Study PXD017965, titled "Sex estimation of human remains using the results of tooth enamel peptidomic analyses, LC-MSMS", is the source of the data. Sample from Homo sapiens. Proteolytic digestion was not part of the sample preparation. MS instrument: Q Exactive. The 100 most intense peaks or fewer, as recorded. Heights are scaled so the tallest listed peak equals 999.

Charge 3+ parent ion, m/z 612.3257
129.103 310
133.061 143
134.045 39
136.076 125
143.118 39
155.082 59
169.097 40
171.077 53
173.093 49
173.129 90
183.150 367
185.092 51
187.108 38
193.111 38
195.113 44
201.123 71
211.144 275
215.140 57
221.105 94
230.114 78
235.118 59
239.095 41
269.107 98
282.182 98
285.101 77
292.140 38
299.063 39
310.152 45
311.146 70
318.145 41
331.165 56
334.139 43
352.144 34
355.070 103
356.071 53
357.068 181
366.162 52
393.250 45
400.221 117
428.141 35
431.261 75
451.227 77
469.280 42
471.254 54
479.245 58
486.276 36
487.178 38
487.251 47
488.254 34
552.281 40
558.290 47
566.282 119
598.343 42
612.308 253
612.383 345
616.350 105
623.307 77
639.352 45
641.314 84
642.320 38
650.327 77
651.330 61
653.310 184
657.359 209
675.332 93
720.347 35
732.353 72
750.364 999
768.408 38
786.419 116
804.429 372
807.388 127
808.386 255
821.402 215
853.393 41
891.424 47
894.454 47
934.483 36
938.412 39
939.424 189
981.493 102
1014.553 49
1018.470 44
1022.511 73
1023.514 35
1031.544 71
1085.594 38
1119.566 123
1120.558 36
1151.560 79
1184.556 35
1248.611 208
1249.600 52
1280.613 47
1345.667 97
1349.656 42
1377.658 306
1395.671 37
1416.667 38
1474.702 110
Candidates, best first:
1) STKGPSVFPLAPSSKSTSG (confidence 0.99)
Mods: none
Elemental formula: C80H131N21O28
Monoisotopic mass: 1833.9472 Da
Precursor error: +4.4 ppm
Share of listed intensity explained: 30%
Precursor neutral mass: 1833.955 Da
Residues whose order the peaks leave open: S1-P5, K15-S16, T17-G19
Explained peaks: b2-H2O (171.077); internal-PLA (282.182); internal-PSSK (400.221); b5 (471.254); y5 (479.245); internal-PSSKS (487.251); b6 (558.290); y6 (566.282); y13 2+ (639.352); y7 (653.310); b7 (657.359); y8-H2O (732.353); y8 (750.364); b16 2+ (786.419); b8 (804.429); y9 (821.402); y10 (934.483); b10 (1014.553); y11 (1031.544); b11 (1085.594)